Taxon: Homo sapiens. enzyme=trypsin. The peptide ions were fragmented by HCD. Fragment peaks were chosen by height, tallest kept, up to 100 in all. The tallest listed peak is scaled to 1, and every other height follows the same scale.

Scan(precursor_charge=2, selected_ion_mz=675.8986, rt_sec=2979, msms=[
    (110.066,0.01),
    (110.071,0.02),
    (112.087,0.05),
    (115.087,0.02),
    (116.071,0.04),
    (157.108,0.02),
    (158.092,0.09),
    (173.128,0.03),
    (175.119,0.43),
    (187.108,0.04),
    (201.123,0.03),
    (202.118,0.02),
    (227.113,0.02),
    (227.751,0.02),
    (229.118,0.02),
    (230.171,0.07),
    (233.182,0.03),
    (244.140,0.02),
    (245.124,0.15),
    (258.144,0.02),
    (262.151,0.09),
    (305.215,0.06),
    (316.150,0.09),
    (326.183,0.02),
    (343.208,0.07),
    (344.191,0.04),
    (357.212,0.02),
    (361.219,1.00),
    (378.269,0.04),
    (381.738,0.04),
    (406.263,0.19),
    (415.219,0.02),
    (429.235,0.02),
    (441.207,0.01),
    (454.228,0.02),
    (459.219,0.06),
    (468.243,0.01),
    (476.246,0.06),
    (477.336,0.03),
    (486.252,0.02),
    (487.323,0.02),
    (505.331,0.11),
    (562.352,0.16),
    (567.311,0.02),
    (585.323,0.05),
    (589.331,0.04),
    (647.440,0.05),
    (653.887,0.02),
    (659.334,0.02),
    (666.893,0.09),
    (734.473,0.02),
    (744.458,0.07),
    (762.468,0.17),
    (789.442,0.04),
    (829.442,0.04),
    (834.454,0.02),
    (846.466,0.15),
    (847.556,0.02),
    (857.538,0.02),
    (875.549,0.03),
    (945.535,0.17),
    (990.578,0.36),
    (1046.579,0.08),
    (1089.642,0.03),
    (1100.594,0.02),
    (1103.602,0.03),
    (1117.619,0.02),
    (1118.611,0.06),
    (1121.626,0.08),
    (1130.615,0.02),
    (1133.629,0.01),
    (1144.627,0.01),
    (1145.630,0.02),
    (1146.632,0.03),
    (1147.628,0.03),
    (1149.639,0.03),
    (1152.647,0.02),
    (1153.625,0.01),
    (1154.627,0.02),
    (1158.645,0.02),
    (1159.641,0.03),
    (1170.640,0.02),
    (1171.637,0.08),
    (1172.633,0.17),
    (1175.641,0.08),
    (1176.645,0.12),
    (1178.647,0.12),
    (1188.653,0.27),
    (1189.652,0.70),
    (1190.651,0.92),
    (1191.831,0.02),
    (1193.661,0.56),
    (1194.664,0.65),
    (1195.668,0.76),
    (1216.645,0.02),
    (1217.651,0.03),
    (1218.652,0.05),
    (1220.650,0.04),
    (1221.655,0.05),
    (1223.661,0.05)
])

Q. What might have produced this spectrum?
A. (+304.21)-TVGLSLDVSR
Certainty: almost certain, 99%
Could also be: none

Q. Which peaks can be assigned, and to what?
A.
- 361.22: y3
- 175.12: y1
- 990.58: b7
- 406.26: b1
- 945.54: y9
- 762.47: b5
- 562.35: b3
- 245.12: y2-NH3
- 846.47: y8
- 505.33: b2
- 262.15: y2
- 158.09: y1-NH3
- 666.89: precursor-H2O++
- 316.15: int. SLD
- 744.46: b5-H2O
- 343.21: y3-H2O
- 459.22: y4-NH3
- 476.25: y4
- 305.22: cleaved tag
- 112.09: R-NH3 immonium
- 789.44: y7
- 829.44: y8-NH3
- 589.33: y5
- 378.27: a1
- 344.19: y3-NH3
- 477.34: a2
- 1089.64: b8
- 875.55: b6
- 258.14: int. GLS
- 157.11: y1-H2O
- 244.14: y2-H2O
- 659.33: y6-NH3
- 415.22: y8-NH3++
- 487.32: b2-H2O
- 734.47: a5
- 857.54: b6-H2O
- 429.24: int. LSLD
- 847.56: a6
- 357.21: int. VGLS

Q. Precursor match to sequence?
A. By calculation the m/z is 675.8992, which means an error of -0.9 ppm.

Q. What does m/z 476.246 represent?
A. At m/z 476.246: y4, corresponding to the last 4 residues (DVSR), charge 1+.